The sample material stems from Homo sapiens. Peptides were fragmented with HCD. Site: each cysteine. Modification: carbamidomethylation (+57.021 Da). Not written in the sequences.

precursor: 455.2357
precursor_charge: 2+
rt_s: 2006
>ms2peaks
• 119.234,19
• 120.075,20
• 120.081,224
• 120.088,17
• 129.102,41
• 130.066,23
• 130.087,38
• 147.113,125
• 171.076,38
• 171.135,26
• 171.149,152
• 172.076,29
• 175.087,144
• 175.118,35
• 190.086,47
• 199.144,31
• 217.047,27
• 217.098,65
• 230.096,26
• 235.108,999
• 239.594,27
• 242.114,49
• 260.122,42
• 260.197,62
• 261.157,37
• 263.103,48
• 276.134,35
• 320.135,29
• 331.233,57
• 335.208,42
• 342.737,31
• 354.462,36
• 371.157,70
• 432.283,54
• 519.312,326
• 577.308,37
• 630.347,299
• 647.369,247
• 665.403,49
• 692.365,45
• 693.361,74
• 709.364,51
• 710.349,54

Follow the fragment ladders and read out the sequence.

The neutral mass of the precursor (m/z 455.2357, 2+) is 908.457 Da.

Series: y; read from: C-terminus; start: water plus a proton (19.018):
y1 147.113: +128.095 = K
y2 260.197: +113.084 = L/I
y3 331.233: +71.036 = A
y4 432.283: +101.050 = T
y5 519.312: +87.029 = S
y6 647.369: +128.057 = Q
From the final y ion to the full peptide (MH+): 262.10 = a mass that would fit D + F, or M + M

So far the sequence reads {262.10}QSTALK, with masses in place of the unread parts. Each L may be isoleucine.

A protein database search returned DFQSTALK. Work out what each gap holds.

DF weighs 262.095, for the gap of 262.10.
Total: 908.460 Da calculated, 908.457 Da from the precursor.

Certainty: near certain
Marked peaks: 147.113 = y1 | 260.197 = y2 | 331.233 = y3 | 432.283 = y4 | 519.312 = y5 | 647.369 = y6 | 263.103 = b2 | 129.102 = y1-H2O | 130.087 = y1-NH3 | 630.347 = y6-NH3 | 235.108 = a2 | 242.114 = STA-H2O internal | 260.122 = STA internal | 276.134 = FQ internal | 120.081 = immonium F